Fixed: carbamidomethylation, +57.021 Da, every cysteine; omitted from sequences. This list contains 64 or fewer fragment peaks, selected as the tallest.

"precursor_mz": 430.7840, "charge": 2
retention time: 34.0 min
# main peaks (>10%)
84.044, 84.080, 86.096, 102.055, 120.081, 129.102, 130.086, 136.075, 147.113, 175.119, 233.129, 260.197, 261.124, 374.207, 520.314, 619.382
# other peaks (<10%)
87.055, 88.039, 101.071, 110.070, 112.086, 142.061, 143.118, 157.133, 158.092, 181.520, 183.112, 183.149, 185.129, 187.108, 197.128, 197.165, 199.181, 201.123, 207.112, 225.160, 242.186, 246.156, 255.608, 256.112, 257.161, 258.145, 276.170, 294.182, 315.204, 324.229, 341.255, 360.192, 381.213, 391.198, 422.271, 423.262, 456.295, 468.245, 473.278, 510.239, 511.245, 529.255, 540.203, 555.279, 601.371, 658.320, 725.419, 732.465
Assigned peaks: 84.080 is imm. K-NH3; 129.102 is y1-H2O; 86.096 is imm. L/I; 520.314 is y4; 147.113 is y1; 130.086 is y1-NH3; 374.207 is PYL internal; 260.197 is y2; 136.075 is imm. Y; 619.382 is y5; 732.465 is y6; 225.160 is b2-NH3; 601.371 is b5; 242.186 is b2; 341.255 is b3; 422.271 is precursor-NH3^2+; 423.262 is y3; 324.229 is b3-NH3; 360.192 is VPY internal; 473.278 is LVPY internal
Candidate: KLVPYLK
Reliability: almost certain, 99%
Molecular formula: C43H73N9O9 | Error: +0.4 ppm | Bond coverage: 6 of 6 | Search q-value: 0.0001 | Taxon: Pisum sativum

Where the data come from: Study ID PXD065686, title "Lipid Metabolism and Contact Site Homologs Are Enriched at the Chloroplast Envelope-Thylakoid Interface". Sample origin: Lathyrus oleraceus. The sample: material: chloroplast membrane fraction; extract: sucrose gradient membrane fraction, in-gel tryptic digest. Protein cleavage by trypsin. Analysis was carried out on Orbitrap Eclipse.